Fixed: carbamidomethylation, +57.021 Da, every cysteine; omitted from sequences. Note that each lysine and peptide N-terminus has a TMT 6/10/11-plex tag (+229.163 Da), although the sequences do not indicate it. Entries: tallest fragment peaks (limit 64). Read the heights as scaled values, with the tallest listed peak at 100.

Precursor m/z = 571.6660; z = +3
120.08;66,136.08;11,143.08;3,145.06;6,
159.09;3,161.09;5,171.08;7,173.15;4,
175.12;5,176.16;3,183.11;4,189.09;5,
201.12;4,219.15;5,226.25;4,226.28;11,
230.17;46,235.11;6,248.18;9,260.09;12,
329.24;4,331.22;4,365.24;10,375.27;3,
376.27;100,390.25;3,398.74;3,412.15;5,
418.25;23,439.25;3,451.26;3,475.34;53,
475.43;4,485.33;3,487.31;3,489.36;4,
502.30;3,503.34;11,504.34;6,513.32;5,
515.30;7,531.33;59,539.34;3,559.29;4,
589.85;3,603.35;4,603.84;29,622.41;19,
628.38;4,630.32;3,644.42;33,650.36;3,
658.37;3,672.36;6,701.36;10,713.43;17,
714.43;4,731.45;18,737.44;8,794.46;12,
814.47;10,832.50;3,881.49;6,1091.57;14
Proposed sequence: TSILSTSGDFVK
Estimated confidence: very high
PTMs: only the fixed ones
Formula: C71[13C]8H131N15[15N]2O24
Error: -0.0 ppm
Intensity explained: 72%
Backbone bonds with an ion: 11 of 11
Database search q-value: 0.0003
Protein: BRCA1-associated RING domain protein 1 (BARD1, Q99728)
Protein's organism: Homo sapiens
Measured neutral mass: 1711.976 Da
Order taken from the database: none
What each peak is: 120.08 -> imm F, 145.06 -> int(SG), 161.09 -> int(ST-28), 171.08 -> int(ST-18), 183.11 -> int(SI-18), 189.09 -> int(ST), 201.12 -> int(SI), 230.17 -> cleaved tag, 260.09 -> int(SGD), 331.22 -> b1, 376.27 -> y1, 390.25 -> a2, 418.25 -> b2, 475.34 -> y2, 503.34 -> a3, 513.32 -> b3-18, 531.33 -> b3, 622.41 -> y3, 644.42 -> b4, 713.43 -> b5-18, 731.45 -> b5, 737.44 -> y4, 794.46 -> y5, 832.50 -> b6, 881.49 -> y6, 1091.57 -> b9

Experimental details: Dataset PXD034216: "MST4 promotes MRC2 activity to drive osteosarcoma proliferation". Species sampled: Homo sapiens. Conditions of this sample: strain: SaOS-2; material: osteosarcoma cells; tmt mix: MST4 overexpression and empty vector control, three replicates each. The peptides come from proteins digested with trypsin. These are HCD spectra acquired on Orbitrap Fusion.